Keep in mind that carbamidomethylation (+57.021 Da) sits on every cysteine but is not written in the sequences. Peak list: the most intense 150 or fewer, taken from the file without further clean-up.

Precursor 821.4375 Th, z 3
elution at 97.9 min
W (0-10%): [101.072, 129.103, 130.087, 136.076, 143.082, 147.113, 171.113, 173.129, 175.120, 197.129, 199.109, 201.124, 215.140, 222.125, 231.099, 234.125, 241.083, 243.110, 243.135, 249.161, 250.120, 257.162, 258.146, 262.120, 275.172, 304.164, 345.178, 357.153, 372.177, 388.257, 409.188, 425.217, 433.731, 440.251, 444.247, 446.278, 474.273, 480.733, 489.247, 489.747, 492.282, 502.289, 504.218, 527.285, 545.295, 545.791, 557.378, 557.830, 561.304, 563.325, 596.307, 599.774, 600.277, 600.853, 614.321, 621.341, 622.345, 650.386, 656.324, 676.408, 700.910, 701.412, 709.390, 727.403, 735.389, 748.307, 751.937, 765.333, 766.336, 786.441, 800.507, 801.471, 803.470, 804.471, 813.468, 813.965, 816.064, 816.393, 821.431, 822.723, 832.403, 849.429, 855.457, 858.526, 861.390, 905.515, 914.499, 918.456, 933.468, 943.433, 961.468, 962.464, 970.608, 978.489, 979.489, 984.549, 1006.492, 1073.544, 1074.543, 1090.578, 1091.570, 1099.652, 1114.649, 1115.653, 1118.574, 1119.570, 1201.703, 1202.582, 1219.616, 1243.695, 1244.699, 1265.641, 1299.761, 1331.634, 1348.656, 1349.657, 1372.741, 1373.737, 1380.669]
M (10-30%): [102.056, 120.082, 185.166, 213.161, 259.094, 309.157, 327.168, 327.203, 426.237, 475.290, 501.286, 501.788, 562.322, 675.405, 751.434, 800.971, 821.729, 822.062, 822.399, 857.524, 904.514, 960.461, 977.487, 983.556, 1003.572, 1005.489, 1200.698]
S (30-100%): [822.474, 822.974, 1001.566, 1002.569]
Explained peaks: y1 = 147.113 | y2 = 275.172 | y3 = 388.257 | y4 = 475.290 | y5 = 562.322 | y6 = 675.405 | y7 = 803.470 | y8 = 904.514 | y9 = 1001.566 | y9^2 = 501.286 | y10 = 1114.649 | y10^2 = 557.830 | y11 = 1243.695 | y12 = 1372.741 | b2 = 213.161 | b3 = 327.203 | b4 = 474.273 | b5 = 621.341 | b6 = 735.389 | b7 = 849.429 | b8 = 977.487 | b9 = 1090.578 | b10 = 1219.616 | b11 = 1348.656 | y1-H2O = 129.103 | y1-NH3 = 130.087 | y2-H2O = 257.162 | y2-NH3 = 258.146 | y5-NH3 = 545.295 | y7-NH3 = 786.441 | y8-NH3^2 = 444.247 | y9-H2O = 983.556 | y9-H2O^2 = 492.282 | y15-H2O^2 = 855.457 | b7-NH3 = 832.403 | b8-NH3 = 960.461 | b9-NH3 = 1073.544 | b10-NH3 = 1202.582 | b11-NH3 = 1331.634 | a2 = 185.166 | a4 = 446.278 | a7 = 821.431 | internal PT-CO = 171.113 | internal IS-CO = 173.129 | internal PT = 199.109 | internal IS = 201.124 | internal IE-CO = 215.140 | internal EE-CO = 231.099 | internal NF-CO = 234.125 | internal EE-H2O = 241.083 | internal NQ = 243.110 | internal IE = 243.135 | internal EE = 259.094 | internal NF = 262.120 | internal PTQ-H2O = 309.157 | internal PTQ = 327.168 | internal NNQ = 357.153 | internal IEE = 372.177 | internal NFF = 409.188 | internal LPTQ = 440.251 | internal FNNQ = 504.218 | internal PTQIS = 527.285 | internal PTQISS = 614.321 | imm Q = 101.072 | imm E = 102.056 | imm F = 120.082 | y9^2 iso1 = 501.788 | y9^2 iso2 = 502.289 | y5 iso1 = 563.325 | b5 iso1 = 622.345 | y6 iso1 = 676.408 | y7 iso1 = 804.471 | y8 iso1 = 905.515 | b8-NH3 iso1 = 961.468 | b8-NH3 iso2 = 962.464 | b8 iso1 = 978.489 | b8 iso2 = 979.489 | y9 iso1 = 1002.569 | y9 iso2 = 1003.572 | b9-NH3 iso1 = 1074.543 | y10 iso1 = 1115.653 | y11 iso1 = 1244.699 | b11 iso1 = 1349.657 | y12 iso1 = 1373.737
Proposed peptide: VLNFFNNQIEELPTQISSLQK
Posterior probability: 0.99
Other possibilities: none close
PTMs: none
Chemical formula: C111H176N28O35
Precursor error: +2.2 ppm
Species: Homo sapiens
Measured neutral mass: 2461.291 Da
Order not fixed by the main ion series: V1-L2

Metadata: organism=Homo sapiens. Experimental condition: material: kidney tissue; method: LC-MS/MS, Q Exactive HF. Fragmentation mode: HCD.